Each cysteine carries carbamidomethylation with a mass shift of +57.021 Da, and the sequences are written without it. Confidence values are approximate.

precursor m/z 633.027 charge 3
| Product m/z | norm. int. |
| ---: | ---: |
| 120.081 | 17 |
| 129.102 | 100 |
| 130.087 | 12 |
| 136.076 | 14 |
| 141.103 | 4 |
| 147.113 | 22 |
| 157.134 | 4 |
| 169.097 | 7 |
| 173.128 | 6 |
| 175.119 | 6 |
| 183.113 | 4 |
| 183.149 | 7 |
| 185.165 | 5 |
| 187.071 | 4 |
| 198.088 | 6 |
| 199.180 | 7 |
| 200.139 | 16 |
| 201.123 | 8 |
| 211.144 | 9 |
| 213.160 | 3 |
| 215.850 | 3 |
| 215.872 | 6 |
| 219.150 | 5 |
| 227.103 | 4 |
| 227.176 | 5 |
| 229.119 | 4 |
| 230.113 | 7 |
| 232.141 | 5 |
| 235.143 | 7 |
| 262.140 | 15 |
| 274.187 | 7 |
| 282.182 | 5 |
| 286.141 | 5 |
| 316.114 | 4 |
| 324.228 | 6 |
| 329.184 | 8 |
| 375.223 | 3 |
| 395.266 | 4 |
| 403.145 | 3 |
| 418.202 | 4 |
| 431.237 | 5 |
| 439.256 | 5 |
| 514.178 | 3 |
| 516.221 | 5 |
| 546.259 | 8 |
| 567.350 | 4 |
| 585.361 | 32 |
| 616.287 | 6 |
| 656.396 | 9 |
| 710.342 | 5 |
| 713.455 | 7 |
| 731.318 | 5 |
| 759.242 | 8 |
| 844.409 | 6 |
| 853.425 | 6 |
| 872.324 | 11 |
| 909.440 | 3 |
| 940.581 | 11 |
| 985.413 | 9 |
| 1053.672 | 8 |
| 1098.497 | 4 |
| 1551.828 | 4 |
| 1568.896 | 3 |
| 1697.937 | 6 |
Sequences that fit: {"AKESAQ(deam)DILNLKPLIDK": "95%"}
Monoisotopic mass: 1896.0568 Da
Share of listed intensity explained: 53%
Bond coverage: 11 of 16
From protein: Uncharacterized protein (BRADI_1g25430v3, A0A2K2DL14)
Residues: 172-188
Observed mass: 1896.059 Da
Peak assignments: 129.10 (y1-H2O+), 130.09 (y1-NH3+), 147.11 (y1+), 183.11 (b2-NH3+), 200.14 (b2+), 262.14 (y2+), 316.11 (AQ(deam)D internal), 324.23 (PLI internal), 329.18 (b3+), 375.22 (y3+), 403.15 (SAQ(deam)D internal), 439.26 (PLID internal), 567.35 (y5-H2O+), 585.36 (y5+), 616.29 (b6+), 713.46 (y6+), 731.32 (b7+), 844.41 (b8+), 940.58 (y8+), 1053.67 (y9+), 1568.90 (y14+), 1697.94 (y15+)

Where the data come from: The specimen is from Brachypodium distachyon. Co-IP eluates run briefly on 12.5% SDS-PAGE, excised as single band, reduced, alkylated, in-gel trypsin digested; nanoLC on C18 PepMap 25 cm, 30 min gradient; Q Exactive HF-X top-15 DDA with HCD. Sample details: material: leaf; health: healthy; extract: co-immunoprecipitation eluate, in-gel trypsin digest. Protease: trypsin. Fragments with a clear isotope pattern were recalculated as singly charged ions.